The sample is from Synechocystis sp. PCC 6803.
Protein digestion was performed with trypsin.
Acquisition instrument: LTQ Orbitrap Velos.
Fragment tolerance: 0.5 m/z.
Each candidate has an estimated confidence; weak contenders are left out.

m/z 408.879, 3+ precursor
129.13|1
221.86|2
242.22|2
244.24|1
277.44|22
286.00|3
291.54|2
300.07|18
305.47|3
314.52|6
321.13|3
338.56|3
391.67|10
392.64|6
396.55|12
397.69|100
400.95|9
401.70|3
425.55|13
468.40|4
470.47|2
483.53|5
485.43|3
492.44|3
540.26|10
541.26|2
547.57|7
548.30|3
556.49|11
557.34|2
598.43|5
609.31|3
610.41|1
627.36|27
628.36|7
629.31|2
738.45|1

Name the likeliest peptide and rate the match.
LKDIQSDSYR
P(correct): 99%

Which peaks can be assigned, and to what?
{"y4": 540.26, "y5": 627.36, "y5++": 314.52, "y8++": 492.44, "y9++": 556.49, "b2": 242.22, "b4": 470.47, "b5": 598.43, "b5++": 300.07, "b7++": 400.95, "y5-H2O": 609.31, "b7-H2O++": 391.67, "y3 or y7-H2O++": 425.55, "y4 iso1": 541.26, "y5-H2O iso1": 610.41, "y5 iso1": 628.36}

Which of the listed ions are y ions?
y4, y5, y8 and y9.

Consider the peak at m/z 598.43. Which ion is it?
The ion b5 gives the peak at m/z 598.43; it corresponds to the first 5 residues (LKDIQ), charge 1+.

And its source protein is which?
Sll1734 protein (sll1734, P73393), residues 422 to 431.